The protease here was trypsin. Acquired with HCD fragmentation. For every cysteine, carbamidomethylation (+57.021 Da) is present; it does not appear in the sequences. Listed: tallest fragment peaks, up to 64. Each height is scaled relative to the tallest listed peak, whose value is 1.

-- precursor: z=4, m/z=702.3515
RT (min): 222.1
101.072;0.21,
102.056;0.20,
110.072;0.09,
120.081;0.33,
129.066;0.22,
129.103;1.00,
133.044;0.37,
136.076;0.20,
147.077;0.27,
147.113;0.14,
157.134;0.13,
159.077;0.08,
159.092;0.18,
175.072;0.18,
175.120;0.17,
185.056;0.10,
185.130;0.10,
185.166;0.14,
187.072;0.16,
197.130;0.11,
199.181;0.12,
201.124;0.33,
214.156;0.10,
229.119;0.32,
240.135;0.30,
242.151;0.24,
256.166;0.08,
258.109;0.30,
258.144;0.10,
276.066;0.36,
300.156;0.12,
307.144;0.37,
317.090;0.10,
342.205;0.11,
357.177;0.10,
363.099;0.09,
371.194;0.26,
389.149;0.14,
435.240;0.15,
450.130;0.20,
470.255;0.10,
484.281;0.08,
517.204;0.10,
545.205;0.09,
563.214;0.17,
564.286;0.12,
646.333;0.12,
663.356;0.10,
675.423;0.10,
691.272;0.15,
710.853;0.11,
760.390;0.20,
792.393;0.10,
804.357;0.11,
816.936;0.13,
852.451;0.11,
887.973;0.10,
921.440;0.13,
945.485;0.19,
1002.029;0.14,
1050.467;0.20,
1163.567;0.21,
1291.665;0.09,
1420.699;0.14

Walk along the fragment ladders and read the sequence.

The precursor ion at m/z 702.3515 carries charge 4+, so its neutral mass is 2805.377 Da.

y series from the C-terminal end, starting value H2O + H+ (19.018):
y1 147.113: +128.095 = K
y2 307.144: +160.031 = C(+57.02)
y3 435.240: +128.096 = K
y4 564.286: +129.046 = E
y5 663.356: +99.070 = V
y6 792.393: +129.037 = E
y7 921.440: +129.047 = E
y8 1050.467: +129.027 = E
y9 1163.567: +113.100 = L/I
y10 1291.665: +128.098 = K
y11 1420.699: +129.034 = E
From the last y ion to the intact peptide (MH+): 1385.69 = a gap, left open

b series, read from the N-terminus, starting from a proton (1.007):
b2 175.072: +174.065 = possibly S + S
b4 450.130: +275.058 = a gap that may be C(+57.02) + D (this step gives no order)
b5 563.214: +113.084 = L/I
b6 691.272: +128.058 = Q
b7 804.357: +113.085 = L/I

The complement of y 1420.699 lies 582.34 from b 804.357: a gap, left open

Partial sequence: [174.065][275.058]LQL[582.34]EKLEEEVEKCK. L stands for leucine or isoleucine, which have the same mass.

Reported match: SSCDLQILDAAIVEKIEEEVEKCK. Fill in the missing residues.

Gap 174.065 -> SS (174.064)
Gap 275.058 -> C[Carbamidomethyl]D (275.058)
Gap 582.34 -> LDAAIV (582.338)
The whole peptide comes to 2805.378 Da, against 2805.377 measured.

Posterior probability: 99%
Peaks accounted for:
- y1, 147.113
- y2, 307.144
- y3, 435.240
- y4, 564.286
- y5, 663.356
- y6, 792.393
- y7, 921.440
- y8, 1050.467
- y9, 1163.567
- y10, 1291.665
- y10++, 646.333
- y11, 1420.699
- y11++, 710.853
- y12++, 760.390
- y13++, 816.936
- y14++, 852.451
- y15++, 887.973
- y16++, 945.485
- y17++, 1002.029
- b2, 175.072
- b4, 450.130
- b5, 563.214
- b6, 691.272
- b7, 804.357
- y1-H2O, 129.103
- b3-H2O, 317.090
- b5-H2O, 545.205
- a2, 147.077
- internal AAI, 256.166
- internal DAA, 258.109
- internal LDA, 300.156
- internal ILD, 342.205
- internal DLQ, 357.177
- internal SCD, 363.099
- internal LDAA, 371.194
- internal CDL, 389.149
- Imm-Q, 101.072
- Imm-E, 102.056
- Imm-C(cam), 133.044